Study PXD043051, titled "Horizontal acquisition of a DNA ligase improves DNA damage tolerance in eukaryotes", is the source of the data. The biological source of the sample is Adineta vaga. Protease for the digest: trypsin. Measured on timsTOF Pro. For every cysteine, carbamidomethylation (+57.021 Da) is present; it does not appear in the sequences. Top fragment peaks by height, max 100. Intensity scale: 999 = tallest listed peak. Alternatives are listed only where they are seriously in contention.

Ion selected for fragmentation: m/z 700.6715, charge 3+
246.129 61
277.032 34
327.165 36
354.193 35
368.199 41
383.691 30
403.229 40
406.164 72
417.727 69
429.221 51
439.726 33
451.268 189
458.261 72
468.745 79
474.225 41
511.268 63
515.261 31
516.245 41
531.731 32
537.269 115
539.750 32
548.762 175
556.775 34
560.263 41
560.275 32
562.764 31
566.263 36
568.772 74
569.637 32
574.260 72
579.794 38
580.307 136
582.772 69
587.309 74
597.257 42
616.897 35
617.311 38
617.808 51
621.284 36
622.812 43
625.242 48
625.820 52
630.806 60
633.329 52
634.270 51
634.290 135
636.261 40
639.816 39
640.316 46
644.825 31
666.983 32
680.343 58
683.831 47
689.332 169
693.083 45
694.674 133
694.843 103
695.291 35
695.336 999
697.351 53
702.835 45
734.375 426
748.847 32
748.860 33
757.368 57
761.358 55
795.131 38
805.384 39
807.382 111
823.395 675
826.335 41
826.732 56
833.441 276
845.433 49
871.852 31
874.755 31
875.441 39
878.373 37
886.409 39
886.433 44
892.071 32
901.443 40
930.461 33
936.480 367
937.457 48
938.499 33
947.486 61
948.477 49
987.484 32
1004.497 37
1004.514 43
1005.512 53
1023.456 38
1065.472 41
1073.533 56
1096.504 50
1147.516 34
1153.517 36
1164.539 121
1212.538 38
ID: unassigned